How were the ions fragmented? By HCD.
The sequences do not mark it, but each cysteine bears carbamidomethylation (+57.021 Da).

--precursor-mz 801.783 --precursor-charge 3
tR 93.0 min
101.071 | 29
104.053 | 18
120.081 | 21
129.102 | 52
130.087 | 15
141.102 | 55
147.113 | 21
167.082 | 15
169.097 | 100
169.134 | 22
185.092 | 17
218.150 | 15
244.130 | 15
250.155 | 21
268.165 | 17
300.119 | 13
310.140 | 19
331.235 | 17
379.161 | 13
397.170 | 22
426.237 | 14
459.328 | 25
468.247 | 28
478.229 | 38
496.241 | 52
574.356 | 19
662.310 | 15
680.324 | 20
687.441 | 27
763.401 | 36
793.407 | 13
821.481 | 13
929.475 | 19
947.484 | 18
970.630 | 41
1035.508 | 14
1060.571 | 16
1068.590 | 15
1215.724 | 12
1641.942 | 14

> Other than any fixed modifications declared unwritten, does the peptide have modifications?
No modifications to list.

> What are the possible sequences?
1) APVPPDSVPSLQNMGLLLDKLAK, probability 99%

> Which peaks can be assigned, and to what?
| m/z | ion |
|---|---|
| 101.071 | Q immonium |
| 104.053 | M immonium |
| 129.102 | y1-18 |
| 130.087 | y1-17 |
| 141.102 | a2 |
| 147.113 | y1 |
| 167.082 | internal-PS-18 |
| 169.097 | b2 |
| 185.092 | internal-PS |
| 218.150 | y2 |
| 244.130 | internal-DK |
| 250.155 | b3-18 |
| 268.165 | b3 |
| 300.119 | internal-PDS |
| 310.140 | internal-PPD |
| 331.235 | y3 |
| 397.170 | internal-PPDS |
| 426.237 | internal-PSLQ |
| 459.328 | y4 |
| 496.241 | internal-PPDSV |
| 574.356 | y5 |
| 687.441 | y6 |
| 763.401 | b8 |
| 929.475 | b10-18 |
| 947.484 | b10 |
| 970.630 | y9 |
| 1060.571 | b11 |
| 1068.590 | y20(2+) |
| 1215.724 | y11 |

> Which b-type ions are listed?
b2, b3, b8, b10 and b11.

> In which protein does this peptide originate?
Pre-B-cell leukemia transcription factor-interacting protein 1 (PBXIP1, Q96AQ6), residues 255 to 277.